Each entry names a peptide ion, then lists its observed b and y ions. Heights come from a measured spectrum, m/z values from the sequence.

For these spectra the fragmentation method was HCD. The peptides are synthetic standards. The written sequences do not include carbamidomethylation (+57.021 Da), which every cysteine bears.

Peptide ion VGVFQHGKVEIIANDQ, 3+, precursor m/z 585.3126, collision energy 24
804.431 ... 100% [b15(2+)];
147.076 ... 53% [y1];
654.377 ... 45% [b12(2+)];
597.835 ... 37% [b11(2+)];
262.103 ... 35% [y2];
689.896 ... 31% [b13(2+)];
746.917 ... 30% [b14(2+)];
541.293 ... 12% [b10(2+)];
531.293 ... 10% [b5];
668.352 ... 8% [b6];
827.931 ... 8% [y15(2+)];
157.097 ... 7% [b2];
376.146 ... 7% [y3];
256.166 ... 6% [b3];
447.183 ... 6% [y4];
1194.663 ... 6% [b11];
749.886 ... 4% [y13(2+)];
799.420 ... 4% [y14(2+)];
560.267 ... 3% [y5];
853.468 ... 3% [b8];
1081.579 ... 3% [b10];
725.373 ... 2% [b7];
802.394 ... 2% [y7];
952.536 ... 2% [b9];
403.234 ... 1% [b4];
476.772 ... 1% [b9(2+)]

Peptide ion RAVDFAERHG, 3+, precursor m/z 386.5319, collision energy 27
442.241 ... 100% [b4];
569.279 ... 47% [y5];
498.242 ... 45% [y4];
589.309 ... 33% [b5];
358.677 ... 27% [y6(2+)];
327.214 ... 18% [b3];
473.249 ... 14% [b8(2+)];
285.143 ... 11% [y5(2+)];
369.199 ... 10% [y3];
228.146 ... 8% [b2];
716.347 ... 7% [y6];
213.098 ... 6% [y2];
185.103 ... 4% [y3(2+)];
660.346 ... 4% [b6];
249.625 ... 3% [y4(2+)];
416.191 ... 3% [y7(2+)];
831.374 ... 3% [y7];
789.389 ... 2% [b7]

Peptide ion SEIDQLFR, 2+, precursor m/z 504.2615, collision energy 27
791.441 ... 100% [y6];
678.357 ... 88% [y5];
217.082 ... 72% [b2];
563.330 ... 26% [y4];
322.187 ... 14% [y2];
435.271 ... 13% [y3];
396.224 ... 10% [y6(2+)];
175.119 ... 8% [y1];
330.166 ... 6% [b3];
445.193 ... 3% [b4];
573.251 ... 2% [b5];
920.484 ... 2% [y7];
282.169 ... 1% [y4(2+)];
686.336 ... 1% [b6]

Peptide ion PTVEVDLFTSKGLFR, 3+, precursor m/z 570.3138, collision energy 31
755.917 ... 100% [y13(2+)];
706.383 ... 83% [y12(2+)];
199.108 ... 80% [b2];
806.441 ... 80% [y14(2+)];
492.293 ... 71% [y4];
641.861 ... 58% [y11(2+)];
808.468 ... 58% [y7];
707.420 ... 49% [y6];
534.814 ... 41% [y9(2+)];
955.536 ... 37% [y8];
592.327 ... 36% [y10(2+)];
641.314 ... 29% [b6];
404.737 ... 25% [y7(2+)];
427.219 ... 22% [b4];
620.388 ... 22% [y5];
478.272 ... 20% [y8(2+)];
1183.647 ... 20% [y10];
175.119 ... 19% [y1];
298.176 ... 14% [b3];
754.398 ... 14% [b7];
354.214 ... 12% [y6(2+)];
1068.620 ... 12% [y9];
526.287 ... 10% [b5];
1282.715 ... 10% [y11];
322.187 ... 8% [y2];
310.698 ... 7% [y5(2+)];
435.271 ... 7% [y3];
1411.758 ... 5% [y12];
901.467 ... 2% [b8]

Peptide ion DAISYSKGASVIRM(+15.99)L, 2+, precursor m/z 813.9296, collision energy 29
862.482 ... 100% [y8];
664.356 ... 65% [y12(2+)];
1077.609 ... 50% [y10];
300.155 ... 47% [b3];
387.187 ... 41% [b4];
1327.704 ... 34% [y12];
720.898 ... 30% [y13(2+)];
990.576 ... 30% [y9];
756.416 ... 28% [y14(2+)];
187.071 ... 27% [b2];
620.840 ... 23% [y11(2+)];
734.423 ... 23% [y6];
674.865 ... 20% [b13(2+)];
1240.672 ... 19% [y11];
435.238 ... 16% [y3];
548.323 ... 14% [y4];
748.382 ... 14% [b14(2+)];
495.792 ... 12% [y9(2+)];
539.308 ... 12% [y10(2+)];
637.283 ... 12% [b6];
893.436 ... 12% [b9];
822.399 ... 10% [b8];
550.251 ... 7% [b5];
647.391 ... 7% [y5];
765.378 ... 4% [b7];
279.137 ... 3% [y2];
1192.621 ... 3% [b12];
980.468 ... 2% [b10];
1348.722 ... 2% [b13];
1440.788 ... 2% [y13];
1079.537 ... 1% [b11]

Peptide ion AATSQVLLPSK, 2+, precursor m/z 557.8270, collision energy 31
331.198 ... 100% [y3];
444.282 ... 31% [y4];
147.113 ... 29% [y1];
656.434 ... 29% [y6];
871.525 ... 21% [y8];
143.081 ... 17% [b2];
972.572 ... 17% [y9];
784.493 ... 15% [y7];
234.145 ... 12% [y2];
244.129 ... 10% [b3];
671.372 ... 6% [b7];
392.750 ... 3% [y7(2+)];
459.220 ... 3% [b5];
486.790 ... 3% [y9(2+)];
968.541 ... 3% [b10]

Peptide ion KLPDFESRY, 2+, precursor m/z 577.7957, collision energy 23
913.405 ... 100% [y7];
457.206 ... 53% [y7(2+)];
242.186 ... 33% [b2];
513.748 ... 22% [y8(2+)];
1026.489 ... 10% [y8];
701.325 ... 9% [y5];
425.214 ... 5% [y3];
454.266 ... 5% [b4];
487.259 ... 3% [b8(2+)];
730.377 ... 3% [b6];
816.352 ... 3% [y6];
554.257 ... 2% [y4]